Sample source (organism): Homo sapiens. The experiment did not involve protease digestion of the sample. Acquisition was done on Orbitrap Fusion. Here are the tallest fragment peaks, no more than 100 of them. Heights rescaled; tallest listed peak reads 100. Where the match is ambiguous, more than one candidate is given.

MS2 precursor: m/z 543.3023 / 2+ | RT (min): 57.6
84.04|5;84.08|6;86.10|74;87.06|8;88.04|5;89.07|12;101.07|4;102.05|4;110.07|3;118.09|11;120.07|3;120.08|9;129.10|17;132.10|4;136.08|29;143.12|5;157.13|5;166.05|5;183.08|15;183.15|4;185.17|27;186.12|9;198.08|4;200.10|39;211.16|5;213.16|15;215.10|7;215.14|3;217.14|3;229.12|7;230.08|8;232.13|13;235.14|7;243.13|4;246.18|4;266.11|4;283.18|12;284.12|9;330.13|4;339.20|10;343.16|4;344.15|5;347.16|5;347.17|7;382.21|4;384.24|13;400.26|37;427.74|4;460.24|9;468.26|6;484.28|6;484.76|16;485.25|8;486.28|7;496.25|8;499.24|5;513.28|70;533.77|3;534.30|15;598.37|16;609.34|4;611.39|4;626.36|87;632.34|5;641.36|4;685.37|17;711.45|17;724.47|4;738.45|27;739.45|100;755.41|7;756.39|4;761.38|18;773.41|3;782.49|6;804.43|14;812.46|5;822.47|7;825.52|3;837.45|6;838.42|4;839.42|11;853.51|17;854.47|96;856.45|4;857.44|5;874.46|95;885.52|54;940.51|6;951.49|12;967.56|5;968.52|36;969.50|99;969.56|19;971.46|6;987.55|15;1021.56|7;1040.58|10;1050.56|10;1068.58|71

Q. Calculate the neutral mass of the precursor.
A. Multiplying (m/z − 1.00728) by 2 gives a neutral mass of 1084.590 Da.

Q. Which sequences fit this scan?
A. RVQEILDNV (0.99)

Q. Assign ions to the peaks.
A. 118.09 is y1, 232.13 is y2, 347.16 is y3, 460.24 is y4, 384.24 is b3, 513.28 is b4, 626.36 is b5, 739.45 is b6, 854.47 is b7, 427.74 is b7++, 968.52 is b8, 484.76 is b8++, 215.10 is y2-NH3, 330.13 is y3-NH3, 496.25 is b4-NH3, 609.34 is b5-NH3, 837.45 is b7-NH3, 951.49 is b8-NH3, 598.37 is a5, 711.45 is a6, 534.30 is precursor-H2O++, 343.16 is int LDN, 84.04 is imm E-H2O, 86.10 is imm L/I, 87.06 is imm N, 88.04 is imm D, 101.07 is imm Q, 102.05 is imm E
Likely interfering peptide: AQFPLQPGKV (2+), giving 200.10 is b2, 246.18 is y2, 347.17 is b3, 400.26 is y4, 685.37 is b6, 738.45 is y7, 885.52 is y8